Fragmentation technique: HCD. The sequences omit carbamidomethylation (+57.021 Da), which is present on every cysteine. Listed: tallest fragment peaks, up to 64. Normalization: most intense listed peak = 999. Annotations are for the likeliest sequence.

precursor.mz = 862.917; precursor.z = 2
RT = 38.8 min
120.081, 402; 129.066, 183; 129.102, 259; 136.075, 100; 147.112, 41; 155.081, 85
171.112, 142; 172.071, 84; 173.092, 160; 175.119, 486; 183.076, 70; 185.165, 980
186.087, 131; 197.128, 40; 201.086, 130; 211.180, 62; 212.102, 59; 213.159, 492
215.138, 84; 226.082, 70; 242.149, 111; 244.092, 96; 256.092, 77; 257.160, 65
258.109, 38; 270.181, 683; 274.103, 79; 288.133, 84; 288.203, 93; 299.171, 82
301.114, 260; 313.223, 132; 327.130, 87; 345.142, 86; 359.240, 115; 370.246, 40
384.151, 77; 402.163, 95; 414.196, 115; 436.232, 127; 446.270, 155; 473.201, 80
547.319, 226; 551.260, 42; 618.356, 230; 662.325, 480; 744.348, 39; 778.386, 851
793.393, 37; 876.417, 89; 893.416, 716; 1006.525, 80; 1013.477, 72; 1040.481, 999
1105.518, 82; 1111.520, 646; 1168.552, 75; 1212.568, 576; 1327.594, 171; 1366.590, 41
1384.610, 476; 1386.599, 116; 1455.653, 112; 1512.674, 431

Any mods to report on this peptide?
Nope.

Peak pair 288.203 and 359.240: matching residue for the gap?
Gap: 71.037 | Match: alanine (A) | Residue mass: 71.037

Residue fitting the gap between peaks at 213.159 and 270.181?
The gap is 57.022, which matches glycine (G), residue mass 57.021.

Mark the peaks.
y1 +R	175.119
y2 +L	288.203
y3 +A	359.240
y4 +S	446.270
y5 +T	547.319
y6 +A	618.356
y7 +C	778.386
y8 +D	893.416
y9 +F	1040.481
y10 +A	1111.520
y11 +T	1212.568
y12 +D	1327.594
y13 +G	1384.610
y14 +A	1455.653
y15 +G	1512.674
b2 +VL	213.159
b3 +G	270.181
b14	1366.590
a2	185.165
internal GA	129.066
internal TA-H2O	155.081
internal LG	171.112
internal TA	173.092
internal GAG	186.087
internal LGA	242.149
internal AGD	244.092
internal GDT-H2O	256.092
internal GDT	274.103
internal LGAG	299.171
internal GAGD	301.114
internal AGDT	345.142
F immonium	120.081

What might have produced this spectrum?
VLGAGDTAFDCATSALR
Confidence in the match: 99%